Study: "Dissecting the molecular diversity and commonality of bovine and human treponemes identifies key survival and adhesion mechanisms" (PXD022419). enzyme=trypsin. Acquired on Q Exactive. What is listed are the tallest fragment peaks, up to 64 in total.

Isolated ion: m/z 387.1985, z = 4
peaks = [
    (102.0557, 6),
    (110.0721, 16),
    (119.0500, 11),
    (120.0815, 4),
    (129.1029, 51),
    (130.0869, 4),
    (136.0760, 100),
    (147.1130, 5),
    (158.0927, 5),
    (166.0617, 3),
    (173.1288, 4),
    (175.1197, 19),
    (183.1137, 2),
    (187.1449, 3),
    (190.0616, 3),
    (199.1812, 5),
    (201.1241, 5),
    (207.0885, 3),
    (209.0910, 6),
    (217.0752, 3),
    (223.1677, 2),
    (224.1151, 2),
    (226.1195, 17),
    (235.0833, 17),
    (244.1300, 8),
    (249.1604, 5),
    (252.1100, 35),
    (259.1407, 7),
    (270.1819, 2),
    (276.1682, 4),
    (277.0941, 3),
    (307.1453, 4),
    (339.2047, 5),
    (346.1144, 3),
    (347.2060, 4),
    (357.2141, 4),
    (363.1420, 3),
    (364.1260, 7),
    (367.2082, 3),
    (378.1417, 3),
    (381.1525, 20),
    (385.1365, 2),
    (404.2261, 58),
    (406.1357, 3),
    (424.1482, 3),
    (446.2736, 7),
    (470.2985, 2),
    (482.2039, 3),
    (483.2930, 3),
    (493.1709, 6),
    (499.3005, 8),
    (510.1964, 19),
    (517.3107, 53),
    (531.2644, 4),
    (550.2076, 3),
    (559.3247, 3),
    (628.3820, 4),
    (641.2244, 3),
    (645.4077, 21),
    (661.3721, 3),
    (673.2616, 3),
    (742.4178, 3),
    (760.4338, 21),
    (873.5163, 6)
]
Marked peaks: 102.0557 (E immonium); 110.0721 (H immonium); 136.0760 (Y immonium); 158.0927 (y1-NH3+); 175.1197 (y1+); 224.1151 (a2+); 235.0833 (b2-NH3+); 244.1300 (int DK); 252.1100 (b2+); 259.1407 (y2-NH3+); 276.1682 (y2+); 347.2060 (y3+); 357.2141 (int LDK); 363.1420 (b3-H2O+); 364.1260 (b3-NH3+); 381.1525 (b3+); 404.2261 (y4+); 470.2985 (int LDKL); 482.2039 (a4+); 493.1709 (b4-NH3+); 499.3005 (y5-H2O+); 510.1964 (b4+); 517.3107 (y5+); 628.3820 (y6-NH3+); 645.4077 (y6+); 673.2616 (b5+); 742.4178 (y7-H2O+); 760.4338 (y7+); 873.5163 (y8+)
Top hit: NHEEYLDKLGATR
Probability: 0.99
Other contenders: none found
Modifications: none
Monoisotopic mass: 1544.7583 Da
Mass error: +4.2 ppm
Share of listed intensity explained: 70%
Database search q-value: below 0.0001
Neutral mass: 1544.765 Da
Order taken from the database: N1-H2